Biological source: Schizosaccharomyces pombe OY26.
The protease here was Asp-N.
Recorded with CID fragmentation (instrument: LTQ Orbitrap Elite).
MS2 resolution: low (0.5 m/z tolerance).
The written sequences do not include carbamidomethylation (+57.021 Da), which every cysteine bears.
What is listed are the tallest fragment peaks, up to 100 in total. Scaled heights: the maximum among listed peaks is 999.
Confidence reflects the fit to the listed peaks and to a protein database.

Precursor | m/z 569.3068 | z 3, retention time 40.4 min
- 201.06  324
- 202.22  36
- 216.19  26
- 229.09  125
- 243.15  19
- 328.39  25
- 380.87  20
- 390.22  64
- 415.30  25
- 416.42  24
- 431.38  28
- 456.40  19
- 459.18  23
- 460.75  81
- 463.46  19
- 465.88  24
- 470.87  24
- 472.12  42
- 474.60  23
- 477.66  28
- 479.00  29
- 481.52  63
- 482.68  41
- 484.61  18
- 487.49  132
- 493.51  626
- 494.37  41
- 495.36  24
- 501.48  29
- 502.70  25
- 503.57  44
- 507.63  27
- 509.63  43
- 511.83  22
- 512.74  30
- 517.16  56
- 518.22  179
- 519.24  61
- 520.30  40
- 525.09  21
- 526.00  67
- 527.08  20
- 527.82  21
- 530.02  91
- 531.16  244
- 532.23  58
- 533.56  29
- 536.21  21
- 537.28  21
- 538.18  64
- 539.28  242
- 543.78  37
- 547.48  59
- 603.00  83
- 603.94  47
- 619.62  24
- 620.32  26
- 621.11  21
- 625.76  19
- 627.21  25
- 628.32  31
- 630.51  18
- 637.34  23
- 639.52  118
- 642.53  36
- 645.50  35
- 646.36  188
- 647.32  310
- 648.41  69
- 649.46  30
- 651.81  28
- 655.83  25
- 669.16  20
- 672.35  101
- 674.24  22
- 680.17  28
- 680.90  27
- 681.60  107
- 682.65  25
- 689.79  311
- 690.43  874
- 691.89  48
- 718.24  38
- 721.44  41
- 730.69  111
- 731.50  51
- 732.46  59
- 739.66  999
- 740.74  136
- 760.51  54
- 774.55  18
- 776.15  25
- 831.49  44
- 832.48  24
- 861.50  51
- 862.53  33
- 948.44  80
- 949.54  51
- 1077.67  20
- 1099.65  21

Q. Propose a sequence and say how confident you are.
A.
1. DIVSSKKSTIEQSQR [0.99]

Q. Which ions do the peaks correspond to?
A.
* 201.06 = a2+
* 229.09 = b2+
* 390.22 = y3+
* 493.51 = y13+++
* 518.22 = y4+
* 519.24 = y4+ isotope
* 530.02 = y9-H2O++ or b10++
* 531.16 = y14+++
* 539.28 = y9++
* 603.00 = y10++
* 646.36 = y11++
* 647.32 = y5+
* 648.41 = y5+ isotope
* 689.79 = y12++
* 739.66 = y13++
* 861.50 = y7+
* 862.53 = y7+ isotope
* 948.44 = y8+
* 949.54 = y8+ isotope

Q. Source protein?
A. Oxysterol-binding protein homolog C354.07c (SPBC354.07c, O43021), residues 318 to 332.